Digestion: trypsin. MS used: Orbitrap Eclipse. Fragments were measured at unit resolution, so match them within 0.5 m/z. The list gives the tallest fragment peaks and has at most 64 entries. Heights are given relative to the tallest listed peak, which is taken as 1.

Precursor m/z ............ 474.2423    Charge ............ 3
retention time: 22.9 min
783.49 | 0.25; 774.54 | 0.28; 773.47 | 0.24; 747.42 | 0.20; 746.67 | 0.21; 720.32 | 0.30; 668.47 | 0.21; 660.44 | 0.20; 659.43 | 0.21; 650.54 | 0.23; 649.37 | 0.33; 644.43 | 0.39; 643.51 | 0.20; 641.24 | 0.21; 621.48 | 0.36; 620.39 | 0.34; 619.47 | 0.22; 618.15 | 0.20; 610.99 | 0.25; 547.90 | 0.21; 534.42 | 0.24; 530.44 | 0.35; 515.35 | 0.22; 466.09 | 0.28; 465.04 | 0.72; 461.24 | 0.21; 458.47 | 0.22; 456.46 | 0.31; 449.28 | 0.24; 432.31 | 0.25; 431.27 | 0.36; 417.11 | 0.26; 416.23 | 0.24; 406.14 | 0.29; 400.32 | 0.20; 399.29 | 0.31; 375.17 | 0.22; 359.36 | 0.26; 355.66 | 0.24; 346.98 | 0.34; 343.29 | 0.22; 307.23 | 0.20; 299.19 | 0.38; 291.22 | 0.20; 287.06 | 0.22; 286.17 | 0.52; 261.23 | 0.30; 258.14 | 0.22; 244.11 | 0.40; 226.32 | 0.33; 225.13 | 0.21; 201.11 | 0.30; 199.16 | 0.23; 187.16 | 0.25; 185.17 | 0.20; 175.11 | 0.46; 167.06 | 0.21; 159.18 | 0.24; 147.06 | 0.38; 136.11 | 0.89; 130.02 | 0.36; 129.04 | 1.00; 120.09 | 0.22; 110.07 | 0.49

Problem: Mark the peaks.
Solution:
| m/z | ion |
|---|---|
| 129.04 | b2 |
| 465.04 | y8(2+) |
| 110.07 | Imm-H |
| 175.11 | y1 |
| 399.29 | y10(3+) |
| 359.36 | y3 |
| 417.11 | y7(2+) |
| 515.35 | y4 |

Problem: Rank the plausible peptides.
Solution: AGPEHPAM(+15.99)VRPSR, probability 90% or WFMAAVAWDVPK, probability 5%

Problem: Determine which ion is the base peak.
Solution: Peak at m/z 129.04, assigned b2: the first 2 residues (AG), charge 1+.